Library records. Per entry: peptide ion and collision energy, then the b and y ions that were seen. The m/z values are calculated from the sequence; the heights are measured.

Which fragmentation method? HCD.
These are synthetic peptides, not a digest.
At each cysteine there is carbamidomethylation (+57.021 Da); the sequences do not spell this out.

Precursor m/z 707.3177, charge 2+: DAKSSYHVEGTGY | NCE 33
182.081,76.0[y1] 187.071,21.0[b2] 239.103,100.0[y2] 315.166,12.0[b3] 340.150,20.0[y3]
395.180,79.0[b7++] 397.172,10.0[y4] 402.198,23.0[b4] 444.714,23.0[b8++] 489.230,7.0[b5]
509.235,24.0[b9++] 526.214,11.0[y5] 537.746,23.0[b10++] 588.270,11.0[b11++] 614.286,14.0[y11++]
616.781,9.0[b12++] 625.283,9.0[y6] 649.804,7.0[y12++] 652.294,17.0[b6] 762.342,22.0[y7]
789.353,33.0[b7] 888.421,24.0[b8] 925.405,4.0[y8] 1012.437,6.0[y9] 1017.464,12.0[b9]
1074.485,5.0[b10] 1099.469,20.0[y10] 1175.533,3.0[b11] 1227.564,3.0[y11] 1232.554,2.0[b12]

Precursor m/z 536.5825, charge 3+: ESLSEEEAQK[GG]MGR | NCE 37
175.119,33.0[y1] 217.082,69.0[b2] 232.140,62.0[y2] 330.166,25.0[b3] 363.181,86.0[y3]
402.711,13.0[y6++] 605.319,100.0[y4] 733.377,55.0[y5] 804.414,94.0[y6] 933.457,65.0[y7]
1062.500,43.0[y8]

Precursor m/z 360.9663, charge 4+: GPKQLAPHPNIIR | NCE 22
155.081,1.0[b2] 175.119,9.0[y1] 206.121,2.0[b4++] 262.663,3.0[b5++] 282.836,2.0[y7+++]
283.176,5.0[b3] 288.203,5.0[y2] 298.182,4.0[b6++] 306.695,12.0[y5++] 346.708,1.0[b7++]
375.224,28.0[y6++] 401.287,2.0[y3] 411.235,20.0[b4] 415.238,4.0[b8++] 423.751,98.0[y7++]
429.595,3.0[y11+++] 459.269,15.0[y8++] 461.945,2.0[y12+++] 515.330,4.0[y4] 515.811,4.0[y9++]
520.785,3.0[b10++] 524.319,30.0[b5] 595.356,3.0[b6] 612.383,100.0[y5] 749.442,3.0[y6]

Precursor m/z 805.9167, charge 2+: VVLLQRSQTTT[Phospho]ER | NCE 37
175.119,100.0[y1] 199.144,80.0[b2] 304.162,56.0[y2] 312.228,48.0[b3] 425.312,16.0[b4]
709.472,16.0[b6] 924.562,14.0[b8] 1025.610,20.0[b9]

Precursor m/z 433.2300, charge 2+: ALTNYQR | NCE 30
175.119,10.0[y1] 185.128,19.0[b2] 286.176,2.0[b3] 303.178,7.0[y2] 341.169,2.0[y5++]
466.241,19.0[y3] 580.284,30.0[y4] 681.331,100.0[y5] 794.416,3.0[y6]

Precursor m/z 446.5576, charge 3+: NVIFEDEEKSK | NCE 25
147.113,2.0[y1] 214.119,22.0[b2] 234.145,2.0[y2] 327.203,3.0[b3] 362.240,3.0[y3]
368.180,4.0[y6++] 432.701,9.0[y7++] 491.282,3.0[y4] 506.235,70.0[y8++] 562.777,100.0[y9++]
612.311,5.0[y10++] 620.325,4.0[y5] 735.352,13.0[y6] 847.383,1.0[b7] 864.395,26.0[y7]
1011.463,12.0[y8]

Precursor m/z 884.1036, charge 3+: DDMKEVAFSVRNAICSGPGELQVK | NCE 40
147.113,100.0[y1] 231.061,66.0[b2] 246.181,82.0[y2] 362.102,14.0[b3] 374.240,31.0[y3]
414.235,10.0[y8++] 487.324,35.0[y4] 490.197,10.0[b4] 619.239,70.0[b5] 718.308,18.0[b6]
732.351,7.0[b13++] 770.441,15.0[y7] 827.462,14.0[y8] 914.494,7.0[y9] 931.483,7.0[y17++]
967.002,11.0[y18++] 1016.536,9.0[y19++] 1074.525,8.0[y10] 1081.057,9.0[y20++] 1187.609,8.0[y11]

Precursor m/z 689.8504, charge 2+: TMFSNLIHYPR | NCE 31
175.119,13.0[y1] 233.095,68.0[b2] 272.172,63.0[y2] 343.193,1.0[y5++] 380.164,10.0[b3]
435.235,67.0[y3] 456.756,7.0[y7++] 467.196,3.0[b4] 500.272,21.0[y8++] 572.294,100.0[y4]
573.806,80.0[y9++] 581.239,4.0[b5] 639.327,18.0[y10++] 685.378,74.0[y5] 694.323,15.0[b6]
798.462,28.0[y6] 807.407,5.0[b7] 912.505,35.0[y7] 944.466,17.0[b8] 999.537,89.0[y8]
1107.529,10.0[b9] 1146.605,95.0[y9] 1277.646,1.0[y10]

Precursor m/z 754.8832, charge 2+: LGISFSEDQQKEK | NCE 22
147.113,7.0[y1] 276.155,10.0[y2] 371.229,11.0[b4] 404.250,8.0[y3] 569.772,9.0[y9++]
613.288,100.0[y10++] 660.367,47.0[y5] 669.830,54.0[y11++] 698.341,33.0[y12++] 775.394,11.0[y6]
849.399,39.0[b8] 904.437,10.0[y7] 991.469,68.0[y8] 1138.537,35.0[y9] 1225.570,33.0[y10]
1233.611,10.0[b11] 1362.654,15.0[b12]

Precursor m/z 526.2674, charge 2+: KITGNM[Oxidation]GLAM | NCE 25
150.058,87.0[y1] 221.095,99.0[y2] 242.186,10.0[b2] 331.171,4.0[b6++] 343.234,10.0[b3]
359.681,27.0[b7++] 400.255,1.0[b4] 416.223,25.0[b8++] 451.742,29.0[b9++] 514.298,1.0[b5]
538.236,2.0[y5] 661.334,6.0[b6] 709.301,6.0[y7] 718.355,37.0[b7] 810.348,12.0[y8]
831.439,100.0[b8] 902.476,78.0[b9]